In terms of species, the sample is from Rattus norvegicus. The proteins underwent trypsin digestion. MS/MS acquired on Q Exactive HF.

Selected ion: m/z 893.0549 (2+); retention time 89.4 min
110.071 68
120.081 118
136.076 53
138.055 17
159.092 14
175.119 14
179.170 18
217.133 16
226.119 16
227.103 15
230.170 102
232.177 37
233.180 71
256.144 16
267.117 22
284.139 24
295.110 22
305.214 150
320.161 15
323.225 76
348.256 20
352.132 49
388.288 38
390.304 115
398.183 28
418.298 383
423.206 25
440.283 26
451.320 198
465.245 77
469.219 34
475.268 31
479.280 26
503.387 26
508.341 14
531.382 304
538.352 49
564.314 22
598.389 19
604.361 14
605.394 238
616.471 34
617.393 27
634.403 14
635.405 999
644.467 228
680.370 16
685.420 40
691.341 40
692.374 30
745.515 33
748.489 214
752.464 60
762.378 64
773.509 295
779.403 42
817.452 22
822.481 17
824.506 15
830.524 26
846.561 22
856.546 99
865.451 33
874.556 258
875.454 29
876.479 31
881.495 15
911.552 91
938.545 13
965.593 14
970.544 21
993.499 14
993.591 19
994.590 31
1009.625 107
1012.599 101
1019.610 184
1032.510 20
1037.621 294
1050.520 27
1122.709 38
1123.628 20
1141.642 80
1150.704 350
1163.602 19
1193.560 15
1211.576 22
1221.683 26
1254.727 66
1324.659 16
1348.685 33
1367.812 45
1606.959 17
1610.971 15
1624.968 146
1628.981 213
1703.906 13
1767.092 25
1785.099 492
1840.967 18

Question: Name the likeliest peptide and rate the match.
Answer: (tmtpro)-LLLETYLPSK(tmtpro)
Confidence: near certain, 99%
Runners-up: none

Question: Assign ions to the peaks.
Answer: 136.076 -> immonium Y | 305.214 -> cleaved tag | 390.304 -> a1+ | 418.298 -> b1+ | 451.320 -> y1+ | 503.387 -> a2+ | 531.382 -> b2+ | 538.352 -> y2+ | 616.471 -> a3+ | 617.393 -> y3-H2O+ | 635.405 -> y3+ | 644.467 -> b3+ | 745.515 -> a4+ | 748.489 -> y4+ | 773.509 -> b4+ | 846.561 -> a5+ | 856.546 -> b5-H2O+ | 874.556 -> b5+ | 911.552 -> y5+ | 994.590 -> y6-H2O+ | 1009.625 -> a6+ | 1012.599 -> y6+ | 1019.610 -> b6-H2O+ | 1037.621 -> b6+ | 1122.709 -> a7+ | 1123.628 -> y7-H2O+ | 1141.642 -> y7+ | 1150.704 -> b7+ | 1254.727 -> y8+ | 1367.812 -> y9+ | 1785.099 -> p+

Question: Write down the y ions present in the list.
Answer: y1, y2, y3, y4, y5, y6, y7, y8 and y9.

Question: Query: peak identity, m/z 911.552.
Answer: At m/z 911.552: y5+, corresponding to the last 5 residues (YLPSK), charge 1+.